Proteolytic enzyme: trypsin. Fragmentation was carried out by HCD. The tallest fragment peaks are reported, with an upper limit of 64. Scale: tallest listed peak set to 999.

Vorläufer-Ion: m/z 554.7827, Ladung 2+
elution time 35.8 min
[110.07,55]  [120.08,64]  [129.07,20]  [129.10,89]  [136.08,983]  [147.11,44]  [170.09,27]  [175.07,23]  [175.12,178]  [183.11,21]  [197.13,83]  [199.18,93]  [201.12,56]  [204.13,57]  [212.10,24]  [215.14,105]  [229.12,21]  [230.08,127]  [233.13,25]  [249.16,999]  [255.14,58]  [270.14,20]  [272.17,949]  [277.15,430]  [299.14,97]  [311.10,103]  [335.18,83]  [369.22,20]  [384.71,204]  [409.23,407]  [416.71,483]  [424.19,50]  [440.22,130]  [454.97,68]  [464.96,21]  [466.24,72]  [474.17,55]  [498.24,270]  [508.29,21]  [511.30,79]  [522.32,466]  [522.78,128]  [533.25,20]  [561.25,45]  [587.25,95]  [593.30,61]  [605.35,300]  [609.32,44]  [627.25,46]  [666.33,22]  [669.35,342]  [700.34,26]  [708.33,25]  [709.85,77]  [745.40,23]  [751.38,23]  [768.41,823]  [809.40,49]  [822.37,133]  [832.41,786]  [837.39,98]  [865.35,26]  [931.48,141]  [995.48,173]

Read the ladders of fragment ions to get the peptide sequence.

Precursor (2+) at m/z 554.7827: neutral mass 1107.551 Da.

y ladder as read from the C-terminus, with water plus a proton (19.018) as the base:
y1 175.12: +156.10 = R
y2 272.17: +97.05 = P
y3 409.23: +137.06 = H
y4 522.32: +113.09 = L/I
y5 669.35: +147.03 = M(+15.99)
y6 832.41: +163.06 = Y
y7 995.48: +163.07 = Y
Beyond the last y ion, up to the whole peptide (MH+): 113.08 = L/I

b series (read from the N-terminus; start 1.007, a proton):
b2 277.15: +276.14 = a gap consistent with L/I + Y
b3 440.22: +163.07 = Y
b4 587.25: +147.03 = M(+15.99)
b6 837.39: +250.14 = a gap consistent with H + L/I
Gap from the last b ion to MH+ - H2O: 253.16 = a gap consistent with P + R

The peptide matched here is LYYM(ox)LHPR; its mass is calculated as 1107.554 Da. Telling L from I takes more than these masses.

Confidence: very strong
Fragment annotation: 175.12 [y1+ +R], 272.17 [y2+ +P], 409.23 [y3+ +H], 522.32 [y4+ +L], 669.35 [y5+ +M(ox)], 335.18 [y5++], 832.41 [y6+ +Y], 416.71 [y6++], 995.48 [y7+ +Y], 498.24 [y7++], 277.15 [b2+ +LY], 440.22 [b3+ +Y], 587.25 [b4+ +M(ox)], 837.39 [b6+ +LH], 255.14 [y2-NH3+], 605.35 [y5-CH4SO+], 768.41 [y6-CH4SO+], 384.71 [y6-CH4SO++], 931.48 [y7-CH4SO+], 466.24 [y7-CH4SO++], 249.16 [a2+], 809.40 [a6+], 522.78 [p-CH4SO++], 311.10 [YM(ox) internal], 424.19 [YM(ox)L internal], 474.17 [YYM(ox) internal], 561.25 [YM(ox)LH internal], 110.07 [immonium H], 136.08 [immonium Y]